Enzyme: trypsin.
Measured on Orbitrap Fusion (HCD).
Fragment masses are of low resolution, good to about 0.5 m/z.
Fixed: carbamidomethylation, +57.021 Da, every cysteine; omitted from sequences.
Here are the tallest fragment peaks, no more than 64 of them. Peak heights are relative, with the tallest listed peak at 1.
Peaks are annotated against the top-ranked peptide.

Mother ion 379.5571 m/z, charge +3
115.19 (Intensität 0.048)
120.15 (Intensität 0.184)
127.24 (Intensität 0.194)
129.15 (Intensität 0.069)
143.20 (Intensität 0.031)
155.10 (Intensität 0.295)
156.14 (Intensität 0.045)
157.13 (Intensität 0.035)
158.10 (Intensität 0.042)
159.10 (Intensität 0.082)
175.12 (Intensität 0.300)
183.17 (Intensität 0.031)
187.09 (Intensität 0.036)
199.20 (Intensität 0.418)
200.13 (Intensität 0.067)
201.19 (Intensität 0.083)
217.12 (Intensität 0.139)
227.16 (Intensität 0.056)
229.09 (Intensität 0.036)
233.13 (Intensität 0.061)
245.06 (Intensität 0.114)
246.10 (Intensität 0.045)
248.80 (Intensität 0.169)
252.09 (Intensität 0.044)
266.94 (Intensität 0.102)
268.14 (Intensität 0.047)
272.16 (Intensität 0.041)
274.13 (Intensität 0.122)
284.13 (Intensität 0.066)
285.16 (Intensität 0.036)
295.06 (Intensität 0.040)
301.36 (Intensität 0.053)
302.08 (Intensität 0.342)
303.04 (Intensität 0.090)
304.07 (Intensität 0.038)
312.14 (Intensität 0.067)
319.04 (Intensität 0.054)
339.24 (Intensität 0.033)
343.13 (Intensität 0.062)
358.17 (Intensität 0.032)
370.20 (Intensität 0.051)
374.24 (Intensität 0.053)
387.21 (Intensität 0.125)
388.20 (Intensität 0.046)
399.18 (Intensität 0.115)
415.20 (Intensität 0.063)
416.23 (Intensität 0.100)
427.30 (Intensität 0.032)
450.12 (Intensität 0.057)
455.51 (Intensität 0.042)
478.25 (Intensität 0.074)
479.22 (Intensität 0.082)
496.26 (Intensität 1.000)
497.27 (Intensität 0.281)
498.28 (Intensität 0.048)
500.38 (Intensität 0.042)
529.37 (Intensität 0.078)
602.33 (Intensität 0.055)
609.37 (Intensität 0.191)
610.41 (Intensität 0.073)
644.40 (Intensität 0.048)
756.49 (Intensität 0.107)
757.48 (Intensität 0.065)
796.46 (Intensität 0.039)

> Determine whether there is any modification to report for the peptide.
None to report.

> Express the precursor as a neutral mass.
Take the m/z, subtract 1.00728, multiply what remains by 3, and you get 1135.649 Da.

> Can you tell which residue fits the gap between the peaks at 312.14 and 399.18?
A residue mass of 87.03, that of serine (S), matches the observed gap of 87.04.

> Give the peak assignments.
175.12 = y(1) +R | 312.14 = y(2) +H | 399.18 = y(3) +S | 496.26 = y(4) +P | 248.80 = y(4)²⁺ | 609.37 = y(5) +L | 756.49 = y(6) +F | 427.30 = y(7)²⁺ +P | 227.16 = b(2) +LI | 284.13 = b(3) +G | 158.10 = y(1)-NH3 | 478.25 = y(4)-H2O | 479.22 = y(4)-NH3 | 199.20 = a(2) | 120.15 = imm(F) | 497.27 = y(4) isotope | 610.41 = y(5) isotope | 757.48 = y(6) isotope

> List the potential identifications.
LIGPFLPSHR
Est. probability: 0.99

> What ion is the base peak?
The peak at m/z 496.26 comes from y(4), that is, the last 4 residues (PSHR), charge 1+.

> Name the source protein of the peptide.
Lipid A biosynthesis lauroyl acyltransferase (lpxM, A0A2N9AN78), residues 74 to 83 (not unique: other genes encoding it, 2).

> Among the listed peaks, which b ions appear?
b2 and b3.

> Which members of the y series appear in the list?
y1, y2, y3, y4, y5, y6 and y7.